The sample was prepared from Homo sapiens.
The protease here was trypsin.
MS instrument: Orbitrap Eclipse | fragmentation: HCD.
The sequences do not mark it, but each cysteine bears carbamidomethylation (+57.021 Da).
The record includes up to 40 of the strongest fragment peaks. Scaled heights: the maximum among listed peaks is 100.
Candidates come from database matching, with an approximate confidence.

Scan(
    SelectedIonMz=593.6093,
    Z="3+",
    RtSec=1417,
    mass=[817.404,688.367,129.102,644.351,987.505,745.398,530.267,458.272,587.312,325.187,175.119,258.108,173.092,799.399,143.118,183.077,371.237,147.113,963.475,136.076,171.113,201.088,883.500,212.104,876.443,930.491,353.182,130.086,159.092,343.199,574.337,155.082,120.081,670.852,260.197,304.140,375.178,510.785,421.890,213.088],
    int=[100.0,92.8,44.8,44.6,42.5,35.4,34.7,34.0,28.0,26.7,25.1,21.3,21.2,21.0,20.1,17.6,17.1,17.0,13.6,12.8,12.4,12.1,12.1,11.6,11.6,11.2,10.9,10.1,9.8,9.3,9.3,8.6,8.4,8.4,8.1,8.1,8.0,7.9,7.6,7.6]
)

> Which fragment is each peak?
147.113 = y1 +K, 260.197 = y2 +I, 574.337 = y4 +WQ, 745.398 = y6 +GN, 876.443 = y7 +M, 963.475 = y8 +S, 129.102 = y1-H2O, 130.086 = y1-NH3, 159.092 = immonium W

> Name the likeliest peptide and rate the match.
#1 NKSNEDQSMGNWQIK (confidence 0.99)